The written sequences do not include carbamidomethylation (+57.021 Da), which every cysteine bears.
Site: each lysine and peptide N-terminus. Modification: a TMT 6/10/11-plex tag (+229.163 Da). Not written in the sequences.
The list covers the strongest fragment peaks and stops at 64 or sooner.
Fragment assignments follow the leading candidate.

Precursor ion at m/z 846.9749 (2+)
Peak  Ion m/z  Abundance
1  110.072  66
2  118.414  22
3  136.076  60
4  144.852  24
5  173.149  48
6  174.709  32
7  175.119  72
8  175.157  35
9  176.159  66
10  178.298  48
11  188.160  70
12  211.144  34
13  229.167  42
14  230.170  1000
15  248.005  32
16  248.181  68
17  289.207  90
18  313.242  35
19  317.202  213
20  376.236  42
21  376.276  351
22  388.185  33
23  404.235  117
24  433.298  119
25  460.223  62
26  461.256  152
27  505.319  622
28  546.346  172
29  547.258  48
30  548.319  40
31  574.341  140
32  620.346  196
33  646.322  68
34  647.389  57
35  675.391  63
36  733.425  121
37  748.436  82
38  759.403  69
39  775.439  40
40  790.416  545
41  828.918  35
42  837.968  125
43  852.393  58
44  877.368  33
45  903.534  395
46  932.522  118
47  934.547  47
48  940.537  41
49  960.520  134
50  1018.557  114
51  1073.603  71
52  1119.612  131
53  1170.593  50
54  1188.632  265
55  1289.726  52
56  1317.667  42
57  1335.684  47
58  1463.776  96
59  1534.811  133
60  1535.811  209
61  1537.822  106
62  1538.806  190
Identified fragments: 376.276 -> y1 +K, 505.319 -> y2 +E, 620.346 -> y3 +D, 733.425 -> y4 +L, 903.534 -> y6 +GI, 1018.557 -> y7 +N(deam), 1119.612 -> y8 +T, 1289.726 -> y10 +GL, 317.202 -> b1 +S, 404.235 -> b2 +S, 461.256 -> b3 +G, 574.341 -> b4 +L, 675.391 -> b5 +T, 790.416 -> b6 +N(deam), 960.520 -> b8 +GI, 1073.603 -> b9 +L, 1188.632 -> b10 +D, 1317.667 -> b11 +E, 289.207 -> a1, 376.236 -> a2, 546.346 -> a4, 647.389 -> a5, 932.522 -> a8, 837.968 -> precursor-H2O^2, 230.170 -> intact tag
Likeliest peptide: SSGLTN(deam)GILDEK
Match confidence: secure
Mods: deamidation on N6
Formula: C67[13C]8H127N15[15N]2O26
Theoretical neutral mass: 1691.9347 Da
Share of listed intensity explained: 69%
Bonds covered: 10 of 11
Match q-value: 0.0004
Protein match: Guanine nucleotide-binding protein-like 3 (Gnl3, Q8CI11)
Protein positions: 451-462
Species: Mus musculus
Observed mass: 1691.935 Da
Order not shown by the fragments: G7-I8

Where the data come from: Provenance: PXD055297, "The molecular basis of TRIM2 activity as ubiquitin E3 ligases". The study covers Homo sapiens and Mus musculus. Experimental condition: method: TMT isobaric labelling, high pH reversed-phase fractionation, nanoLC-MS/MS DDA; fraction: fraction 10. The protein sample was treated with trypsin for digestion. Fragmentation method: HCD.